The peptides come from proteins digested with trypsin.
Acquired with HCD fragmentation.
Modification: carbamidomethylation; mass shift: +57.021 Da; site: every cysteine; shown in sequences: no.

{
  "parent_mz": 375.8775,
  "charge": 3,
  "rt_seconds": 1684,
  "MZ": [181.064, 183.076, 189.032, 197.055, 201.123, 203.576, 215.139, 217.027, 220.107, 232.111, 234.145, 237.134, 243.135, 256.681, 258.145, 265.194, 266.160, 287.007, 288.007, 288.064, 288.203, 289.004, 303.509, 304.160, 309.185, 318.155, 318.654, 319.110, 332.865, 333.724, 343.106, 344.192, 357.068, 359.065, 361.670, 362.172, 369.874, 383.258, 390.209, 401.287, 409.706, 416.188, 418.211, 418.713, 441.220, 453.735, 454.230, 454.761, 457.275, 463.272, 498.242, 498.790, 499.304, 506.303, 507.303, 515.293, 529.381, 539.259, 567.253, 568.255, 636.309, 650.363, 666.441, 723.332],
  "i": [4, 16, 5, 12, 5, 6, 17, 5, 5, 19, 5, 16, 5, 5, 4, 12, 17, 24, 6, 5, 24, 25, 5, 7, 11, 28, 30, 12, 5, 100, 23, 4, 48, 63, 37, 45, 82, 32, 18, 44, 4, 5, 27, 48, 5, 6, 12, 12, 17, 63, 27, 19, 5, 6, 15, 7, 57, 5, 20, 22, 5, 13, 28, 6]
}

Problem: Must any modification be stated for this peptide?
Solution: No modifications to list.

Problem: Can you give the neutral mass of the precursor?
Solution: 1124.611 Da, which is the difference m/z − 1.00728 multiplied by 3.

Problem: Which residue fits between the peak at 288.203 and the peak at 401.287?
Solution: The gap amounts to 113.084; the matching residue is leucine or isoleucine (L/I) at residue mass 113.084.

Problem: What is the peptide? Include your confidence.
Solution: EACVHKILR
Confidence: 0.99
Could also be: none

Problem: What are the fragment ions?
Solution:
mz,ion
183.076,b2-H2O
237.134,internal-VH
256.681,y4-NH3++
265.194,y4++
266.160,internal-HK
288.203,y2
309.185,y7+++
332.865,y8+++
333.724,y5++
343.106,b3-H2O
369.874,p-H2O+++
383.258,y6++
401.287,y3
454.761,y7-NH3++
463.272,y7++
498.790,y8++
529.381,y4
666.441,y5